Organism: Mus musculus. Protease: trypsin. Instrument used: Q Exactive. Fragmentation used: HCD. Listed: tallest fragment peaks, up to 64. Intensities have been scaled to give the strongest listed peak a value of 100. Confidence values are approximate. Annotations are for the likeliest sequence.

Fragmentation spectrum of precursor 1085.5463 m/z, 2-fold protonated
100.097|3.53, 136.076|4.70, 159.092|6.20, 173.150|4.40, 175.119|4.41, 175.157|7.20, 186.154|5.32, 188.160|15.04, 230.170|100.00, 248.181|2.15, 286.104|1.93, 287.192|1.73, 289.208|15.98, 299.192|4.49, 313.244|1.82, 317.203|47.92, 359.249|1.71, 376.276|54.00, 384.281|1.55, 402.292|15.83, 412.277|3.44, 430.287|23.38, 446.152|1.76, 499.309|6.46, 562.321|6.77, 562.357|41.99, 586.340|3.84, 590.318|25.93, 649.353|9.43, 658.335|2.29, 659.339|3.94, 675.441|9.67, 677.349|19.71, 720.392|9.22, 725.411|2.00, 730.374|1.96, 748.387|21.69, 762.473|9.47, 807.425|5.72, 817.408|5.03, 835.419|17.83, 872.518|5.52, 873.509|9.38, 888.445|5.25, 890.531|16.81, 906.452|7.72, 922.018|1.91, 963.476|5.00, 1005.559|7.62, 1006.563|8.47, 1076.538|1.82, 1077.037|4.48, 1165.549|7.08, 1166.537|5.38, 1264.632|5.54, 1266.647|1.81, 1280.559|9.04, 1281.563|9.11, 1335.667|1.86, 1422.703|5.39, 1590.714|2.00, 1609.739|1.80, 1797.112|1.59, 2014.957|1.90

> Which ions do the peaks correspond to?
376.276 y1; 562.357 y2; 675.441 y3; 762.473 y4; 890.531 y5; 1005.559 y6; 1264.632 y9; 1335.667 y10; 1422.703 y11; 317.203 b1; 430.287 b2; 590.318 b3; 677.349 b4; 748.387 b5; 835.419 b6; 906.452 b7; 963.476 b8; 1280.559 b11; 359.249 y1-NH3; 872.518 y5-H2O; 873.509 y5-NH3; 412.277 b2-H2O; 659.339 b4-H2O; 730.374 b5-H2O; 817.408 b6-H2O; 888.445 b7-H2O; 289.208 a1; 402.292 a2; 562.321 a3; 649.353 a4; 720.392 a5; 807.425 a6; 1076.538 precursor-H2O 2+; 1077.037 precursor-NH3 2+; 446.152 int SDDQ; 159.092 Imm-W; 230.170 tag ion; 1006.563 y6 M+1; 1281.563 b11 M+1

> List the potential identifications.
[TMT6plex]-SLC[Carbamidomethyl]SASAGSDDQSLWK[TMT6plex]
Probability: 0.99